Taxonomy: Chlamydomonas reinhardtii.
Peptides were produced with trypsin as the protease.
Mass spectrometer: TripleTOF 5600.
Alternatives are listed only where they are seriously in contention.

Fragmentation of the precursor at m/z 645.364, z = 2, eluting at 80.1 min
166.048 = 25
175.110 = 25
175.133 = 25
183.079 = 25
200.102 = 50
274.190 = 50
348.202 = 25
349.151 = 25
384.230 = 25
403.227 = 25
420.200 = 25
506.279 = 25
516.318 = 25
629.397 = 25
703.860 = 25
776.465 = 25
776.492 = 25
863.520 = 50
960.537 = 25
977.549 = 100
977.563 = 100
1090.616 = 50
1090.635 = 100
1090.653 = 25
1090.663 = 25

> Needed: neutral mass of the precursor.
Applying (m/z − 1.00728) × 2 yields 1288.713 Da.

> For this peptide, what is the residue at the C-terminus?
The residue is arginine (R).

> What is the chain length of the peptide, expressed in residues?
The peptide is 11 residues long.

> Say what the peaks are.
m/z 274.190: y2 +VR
m/z 403.227: y3 +E
m/z 516.318: y4 +L
m/z 629.397: y5 +L
m/z 776.465: y6 +F
m/z 977.549: y8 +NS
m/z 1090.635: y9 +L
m/z 200.102: b2 +AQ
m/z 183.079: b2-NH3
m/z 349.151: int(NSF)

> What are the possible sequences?
AQLNSFLLEVR (99%)

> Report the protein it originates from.
Eukaryotic translation initiation factor 3 subunit L (CHLRE_17g697450v5, A0A2K3CNQ0), residues 384 to 394.

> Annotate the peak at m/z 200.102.
For m/z 200.102, the assignment is b2: the first 2 residues (AQ), charge 1+.

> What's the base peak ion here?
m/z 977.549 represents y8, namely the last 8 residues (NSFLLEVR), charge 1+.

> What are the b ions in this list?
b2.